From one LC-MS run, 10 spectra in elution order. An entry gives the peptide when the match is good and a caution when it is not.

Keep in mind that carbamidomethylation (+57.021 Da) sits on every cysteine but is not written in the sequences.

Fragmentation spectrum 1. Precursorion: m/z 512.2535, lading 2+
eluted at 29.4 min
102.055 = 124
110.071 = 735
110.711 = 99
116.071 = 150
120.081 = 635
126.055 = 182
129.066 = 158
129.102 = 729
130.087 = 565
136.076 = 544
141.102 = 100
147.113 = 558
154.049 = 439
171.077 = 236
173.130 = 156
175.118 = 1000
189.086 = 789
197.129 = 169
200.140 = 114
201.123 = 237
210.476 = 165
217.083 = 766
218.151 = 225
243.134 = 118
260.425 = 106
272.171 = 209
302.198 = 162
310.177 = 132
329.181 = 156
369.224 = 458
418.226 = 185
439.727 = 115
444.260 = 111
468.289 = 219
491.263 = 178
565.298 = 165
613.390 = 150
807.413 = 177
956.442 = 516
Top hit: SEEIFAEAK
How sure: secure
Theoretical neutral mass: 1022.4920 Da
Bonds covered: 5 of 8
Taxon: Phaeodactylum tricornutum
Precursor neutral mass: 1022.492 Da
What each peak is: {"y(1)": 147.113, "y(2)": 218.151, "y(4)": 418.226, "y(5)": 565.298, "y(7)": 807.413, "b(2)": 217.083, "y(1)-H2O": 129.102, "y(1)-NH3": 130.087, "y(2)-H2O": 200.140, "y(2)-NH3": 201.123, "y(3)-H2O": 329.181, "a(2)": 189.086, "immonium E": 102.055, "immonium F": 120.081}

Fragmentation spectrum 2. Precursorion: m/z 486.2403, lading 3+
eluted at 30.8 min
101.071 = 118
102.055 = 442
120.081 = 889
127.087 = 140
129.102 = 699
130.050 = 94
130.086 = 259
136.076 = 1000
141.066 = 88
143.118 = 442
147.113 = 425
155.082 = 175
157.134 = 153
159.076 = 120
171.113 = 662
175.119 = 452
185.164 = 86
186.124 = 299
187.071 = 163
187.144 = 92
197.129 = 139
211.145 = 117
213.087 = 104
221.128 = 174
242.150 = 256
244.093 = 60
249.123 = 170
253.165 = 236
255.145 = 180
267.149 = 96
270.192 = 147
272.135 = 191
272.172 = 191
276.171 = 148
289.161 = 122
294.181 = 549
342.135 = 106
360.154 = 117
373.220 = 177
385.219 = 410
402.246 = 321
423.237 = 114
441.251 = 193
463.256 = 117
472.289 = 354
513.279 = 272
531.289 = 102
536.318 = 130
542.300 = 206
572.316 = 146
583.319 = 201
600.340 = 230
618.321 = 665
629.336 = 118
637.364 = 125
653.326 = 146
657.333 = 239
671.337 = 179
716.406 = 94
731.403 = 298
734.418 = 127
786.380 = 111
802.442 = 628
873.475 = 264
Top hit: VRDQTGEETFFK
How sure: secure
Theoretical neutral mass: 1455.6994 Da
Bonds covered: 6 of 11
Taxon: Phaeodactylum tricornutum
Precursor neutral mass: 1455.699 Da
What each peak is: {"y(1)": 147.113, "y(2)": 294.181, "y(3)": 441.251, "y(3) 2+": 221.128, "y(4)": 542.300, "y(5)": 671.337, "b(6)": 657.333, "b(7)": 786.380, "y(1)-H2O": 129.102, "y(1)-NH3": 130.086, "y(2)-H2O": 276.171, "y(3)-H2O": 423.237, "y(5)-H2O": 653.326, "b(2)-NH3 2+": 120.081, "a(6)": 629.336, "immonium Q": 101.071, "immonium E": 102.055}

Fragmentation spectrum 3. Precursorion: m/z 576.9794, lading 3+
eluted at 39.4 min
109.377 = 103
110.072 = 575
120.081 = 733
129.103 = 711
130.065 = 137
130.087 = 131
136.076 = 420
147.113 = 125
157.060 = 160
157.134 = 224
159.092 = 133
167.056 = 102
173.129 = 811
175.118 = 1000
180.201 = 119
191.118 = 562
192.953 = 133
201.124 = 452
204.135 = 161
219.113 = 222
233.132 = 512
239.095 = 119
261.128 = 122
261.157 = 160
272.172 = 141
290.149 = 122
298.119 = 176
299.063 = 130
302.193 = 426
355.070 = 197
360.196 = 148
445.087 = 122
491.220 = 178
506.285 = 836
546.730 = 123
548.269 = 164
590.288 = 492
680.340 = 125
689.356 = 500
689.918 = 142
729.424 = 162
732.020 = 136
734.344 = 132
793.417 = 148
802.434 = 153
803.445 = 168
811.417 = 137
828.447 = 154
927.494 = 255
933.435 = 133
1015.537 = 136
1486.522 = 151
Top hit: LRENVDTVIVVSNDR
How sure: probable
Theoretical neutral mass: 1727.9166 Da
Bonds covered: 5 of 14
Taxon: Phaeodactylum tricornutum
Precursor neutral mass: 1727.916 Da
What each peak is: {"y(1)": 175.118, "y(4)": 491.220, "y(5)": 590.288, "y(6)": 689.356, "y(7)": 802.434, "b(8)": 927.494, "b(3)-H2O 2+": 191.118}

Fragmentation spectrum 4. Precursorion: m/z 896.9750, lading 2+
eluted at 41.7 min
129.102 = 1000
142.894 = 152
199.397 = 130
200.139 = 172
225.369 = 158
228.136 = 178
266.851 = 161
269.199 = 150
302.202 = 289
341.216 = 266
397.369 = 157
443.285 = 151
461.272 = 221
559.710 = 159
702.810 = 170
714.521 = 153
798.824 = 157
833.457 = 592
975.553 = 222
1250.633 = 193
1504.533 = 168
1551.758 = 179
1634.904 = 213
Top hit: KIWDSTSSVTVQGGSLK
How sure: uncertain
Precursor neutral mass: 1791.935 Da
What each peak is: {"y(5)": 461.272, "y(10)": 975.553, "y(15)": 1551.758, "y(1)-H2O": 129.102}

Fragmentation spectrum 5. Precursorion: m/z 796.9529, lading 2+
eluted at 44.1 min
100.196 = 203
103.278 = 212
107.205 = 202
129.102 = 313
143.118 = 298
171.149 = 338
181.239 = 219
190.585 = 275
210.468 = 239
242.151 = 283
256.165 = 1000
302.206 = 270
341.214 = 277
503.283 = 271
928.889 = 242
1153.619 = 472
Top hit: VVGIAPGPIANTPGTTK
How sure: uncertain
Precursor neutral mass: 1591.891 Da
What each peak is: {"y(5)": 503.283, "y(12)": 1153.619, "b(3)": 256.165, "y(1)-H2O": 129.102, "a(2)": 171.149, "int. GIA": 242.151}

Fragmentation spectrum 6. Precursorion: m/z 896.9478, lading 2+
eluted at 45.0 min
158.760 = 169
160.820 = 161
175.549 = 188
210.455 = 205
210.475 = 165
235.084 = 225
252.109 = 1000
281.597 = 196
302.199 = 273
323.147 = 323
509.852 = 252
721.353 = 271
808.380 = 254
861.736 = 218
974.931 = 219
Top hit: NHAFTTIVTSPDQYAK
How sure: probable
Theoretical neutral mass: 1791.8792 Da
Bonds covered: 4 of 15
Taxon: Phaeodactylum tricornutum
Precursor neutral mass: 1791.881 Da
What each peak is: {"y(6)": 721.353, "y(7)": 808.380, "b(2)": 252.109, "b(3)": 323.147, "b(2)-NH3": 235.084}

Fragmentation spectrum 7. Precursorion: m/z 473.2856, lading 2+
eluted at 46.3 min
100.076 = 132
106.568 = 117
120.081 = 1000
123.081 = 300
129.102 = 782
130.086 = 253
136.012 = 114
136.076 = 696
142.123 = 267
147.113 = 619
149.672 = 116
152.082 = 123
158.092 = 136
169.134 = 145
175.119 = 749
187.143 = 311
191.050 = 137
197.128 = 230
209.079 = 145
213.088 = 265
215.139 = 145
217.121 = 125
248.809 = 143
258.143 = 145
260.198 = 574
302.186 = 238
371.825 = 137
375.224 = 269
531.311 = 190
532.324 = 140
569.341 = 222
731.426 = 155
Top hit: LTSLGVDLK
How sure: secure
Theoretical neutral mass: 944.5542 Da
Bonds covered: 5 of 8
Taxon: Phaeodactylum tricornutum
Precursor neutral mass: 944.557 Da
What each peak is: {"y(1)": 147.113, "y(2)": 260.198, "y(3)": 375.224, "y(5)": 531.311, "y(7)": 731.426, "b(2)": 215.139, "y(1)-H2O": 129.102, "y(1)-NH3": 130.086, "b(2)-H2O": 197.128, "a(2)": 187.143, "int. SLG": 258.143}

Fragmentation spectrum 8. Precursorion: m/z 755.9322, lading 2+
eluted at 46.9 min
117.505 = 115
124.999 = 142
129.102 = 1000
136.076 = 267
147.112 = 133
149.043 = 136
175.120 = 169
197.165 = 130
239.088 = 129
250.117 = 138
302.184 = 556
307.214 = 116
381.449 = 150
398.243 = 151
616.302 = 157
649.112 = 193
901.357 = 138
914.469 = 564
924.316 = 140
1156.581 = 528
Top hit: KIIEIANINPETR
How sure: probable
Theoretical neutral mass: 1509.8515 Da
Bonds covered: 4 of 12
Taxon: Phaeodactylum tricornutum
Precursor neutral mass: 1509.850 Da
What each peak is: {"y(1)": 175.120, "y(5)": 616.302, "y(8)": 914.469, "y(10)": 1156.581}

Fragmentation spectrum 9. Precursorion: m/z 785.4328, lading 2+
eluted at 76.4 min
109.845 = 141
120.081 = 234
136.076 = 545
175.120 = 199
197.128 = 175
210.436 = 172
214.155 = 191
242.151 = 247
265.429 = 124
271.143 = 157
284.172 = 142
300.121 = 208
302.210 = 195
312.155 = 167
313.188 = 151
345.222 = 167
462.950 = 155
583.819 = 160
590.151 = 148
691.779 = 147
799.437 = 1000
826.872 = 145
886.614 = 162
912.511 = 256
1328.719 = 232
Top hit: QLSTDILPSLAANAR
How sure: probable
Theoretical neutral mass: 1568.8522 Da
Bonds covered: 4 of 14
Taxon: Phaeodactylum tricornutum
Precursor neutral mass: 1568.851 Da
What each peak is: {"y(1)": 175.120, "y(8)": 799.437, "y(9)": 912.511, "y(13)": 1328.719, "b(2)": 242.151, "b(3)-NH3": 312.155, "a(2)": 214.155}

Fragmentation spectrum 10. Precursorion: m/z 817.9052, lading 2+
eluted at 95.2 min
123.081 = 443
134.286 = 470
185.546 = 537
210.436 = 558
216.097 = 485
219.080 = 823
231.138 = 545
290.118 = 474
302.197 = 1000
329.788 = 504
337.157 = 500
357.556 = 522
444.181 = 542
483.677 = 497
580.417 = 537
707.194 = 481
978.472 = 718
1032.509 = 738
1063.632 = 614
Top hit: M(ox)AASLLDELSDLQGR
How sure: uncertain
Precursor neutral mass: 1633.796 Da
What each peak is: {"y(9)": 1032.509, "b(2)": 219.080, "b(3)": 290.118}

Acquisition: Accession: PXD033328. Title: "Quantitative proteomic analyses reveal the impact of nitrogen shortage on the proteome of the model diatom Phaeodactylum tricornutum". Sample species: Phaeodactylum tricornutum. 20 µg protein stacked in NuPAGE gel, in-gel trypsin digestion, tip-based strong cation exchange into 4 fractions, C18 desalting; nanoLC (Reprosil C18, 140 min gradient) on Q Exactive HF, data-dependent MS/MS. Sample details: strain: Pt1 CCMP2561; material: cells; time: 7 days. Protein digestion was performed with trypsin. Instrument: Q Exactive HF (fragmentation by HCD).